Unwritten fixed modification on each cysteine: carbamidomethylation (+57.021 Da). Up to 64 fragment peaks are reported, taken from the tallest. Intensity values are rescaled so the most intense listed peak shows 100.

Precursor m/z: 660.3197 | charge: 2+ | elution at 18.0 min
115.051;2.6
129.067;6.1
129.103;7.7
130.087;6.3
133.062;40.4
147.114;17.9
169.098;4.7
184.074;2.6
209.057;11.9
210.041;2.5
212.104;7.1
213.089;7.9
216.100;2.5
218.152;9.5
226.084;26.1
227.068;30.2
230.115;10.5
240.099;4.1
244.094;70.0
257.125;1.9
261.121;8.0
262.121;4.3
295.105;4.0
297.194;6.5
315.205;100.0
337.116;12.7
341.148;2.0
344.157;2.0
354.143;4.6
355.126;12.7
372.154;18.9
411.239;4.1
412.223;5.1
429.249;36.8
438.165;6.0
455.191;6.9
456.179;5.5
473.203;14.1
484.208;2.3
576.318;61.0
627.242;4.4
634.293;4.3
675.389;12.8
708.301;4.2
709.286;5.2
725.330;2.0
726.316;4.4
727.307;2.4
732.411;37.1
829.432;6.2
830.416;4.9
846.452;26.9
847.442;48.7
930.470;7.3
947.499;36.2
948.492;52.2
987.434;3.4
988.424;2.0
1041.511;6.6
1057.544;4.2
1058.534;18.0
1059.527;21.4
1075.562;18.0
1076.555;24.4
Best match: DQQTN[+0.9840]GVFNPAK
How sure: almost certain
Formula: C56H86N16O21; Calculated mass: 1318.6153 Da; Matched intensity: 75%; Protein: E3 ubiquitin-protein ligase RNF113A (RNF113A, O15541); Species: Homo sapiens; Observed mass: 1318.625 Da
Annotated peaks: {"y1": 147.114, "y2": 218.152, "y3": 315.205, "y4": 429.249, "y5": 576.318, "y6": 675.389, "y7": 732.411, "y8": 847.442, "y9": 948.492, "y10": 1076.555, "b2": 244.094, "b3": 372.154, "b4": 473.203, "y1-H2O": 129.103, "y1-NH3": 130.087, "y3-H2O": 297.194, "y4-H2O": 411.239, "y4-NH3": 412.223, "y8-NH3": 830.416, "y9-H2O": 930.470, "y10-H2O": 1058.534, "y10-NH3": 1059.527, "b2-H2O": 226.084, "b2-NH3": 227.068, "b3-H2O": 354.143, "b3-NH3": 355.126, "b4-H2O": 455.191, "b4-NH3": 456.179, "b6-H2O": 627.242, "b7-H2O": 726.316, "a2": 216.100, "a3": 344.157, "internal PA": 169.098, "internal NP": 212.104, "internal QT": 230.115, "internal QQ": 257.125, "internal FN": 262.121}

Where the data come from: Derived from Homo sapiens. Fragmentation: HCD.